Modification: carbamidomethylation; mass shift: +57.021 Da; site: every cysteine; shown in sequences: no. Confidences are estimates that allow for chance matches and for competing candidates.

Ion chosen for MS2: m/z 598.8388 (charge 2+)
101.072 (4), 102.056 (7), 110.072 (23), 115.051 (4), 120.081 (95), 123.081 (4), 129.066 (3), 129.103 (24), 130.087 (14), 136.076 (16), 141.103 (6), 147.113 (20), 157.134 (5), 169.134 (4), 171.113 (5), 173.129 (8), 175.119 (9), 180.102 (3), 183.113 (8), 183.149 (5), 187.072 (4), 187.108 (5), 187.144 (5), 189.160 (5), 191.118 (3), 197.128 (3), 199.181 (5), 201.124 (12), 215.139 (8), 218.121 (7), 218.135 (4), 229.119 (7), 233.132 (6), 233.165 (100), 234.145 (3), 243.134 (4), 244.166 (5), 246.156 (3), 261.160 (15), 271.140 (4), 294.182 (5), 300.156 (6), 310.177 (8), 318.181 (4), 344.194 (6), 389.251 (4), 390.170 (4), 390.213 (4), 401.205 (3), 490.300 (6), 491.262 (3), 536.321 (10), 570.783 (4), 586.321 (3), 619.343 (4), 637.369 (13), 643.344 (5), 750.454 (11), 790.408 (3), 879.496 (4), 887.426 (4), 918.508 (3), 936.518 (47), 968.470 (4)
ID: FIGELTK[GG]FK - 99%
Monoisotopic mass: 1195.6601 Da | Precursor error: +2.5 ppm | Intensity explained: 68% | Bond coverage: 7 of 8 | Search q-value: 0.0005 | Protein: Regulator of nonsense transcripts 2 (UPF2, Q9HAU5) | Residues: 669-677 | Species: Homo sapiens | Precursor neutral mass: 1195.663 Da | Stretches of unproven order: F1-I2
Assigned peaks: y1 +K at 147.113 | y2 +F at 294.182 | y3 +K[GG] at 536.321 | y4 +T at 637.369 | y5 +L at 750.454 | y6 +E at 879.496 | y7 +G at 936.518 | b2 +FI at 261.160 | b3 +G at 318.181 | y1-18 at 129.103 | y1-17 at 130.087 | y7-18 at 918.508 | b6-18 at 643.344 | a2 at 233.165 | internal IG at 171.113 | internal GE at 187.072 | internal LT-28 at 187.144 | internal LT-18 at 197.128 | internal LT at 215.139 | internal EL at 243.134 | internal IGE at 300.156 | internal TK[GG] at 344.194 | internal K[GG]F at 390.213 | internal GELT at 401.205 | internal TK[GG]F at 491.262 | internal ELTK[GG] at 586.321 | immonium E at 102.056 | immonium F at 120.081

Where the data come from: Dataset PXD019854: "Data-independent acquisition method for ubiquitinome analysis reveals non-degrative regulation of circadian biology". Material from Homo sapiens was analysed. The sample: strain: U2OS; material: cells; treatment: MG132 (proteasome inhibitor); dose: 10 µM; time: 4 h; medium: DMEM with 10% fetal bovine serum; extract: diGly (K-ε-GG) antibody enrichment; fraction: pool P2. Proteins were cut into peptides with trypsin. Recorded with HCD fragmentation (instrument: Q Exactive).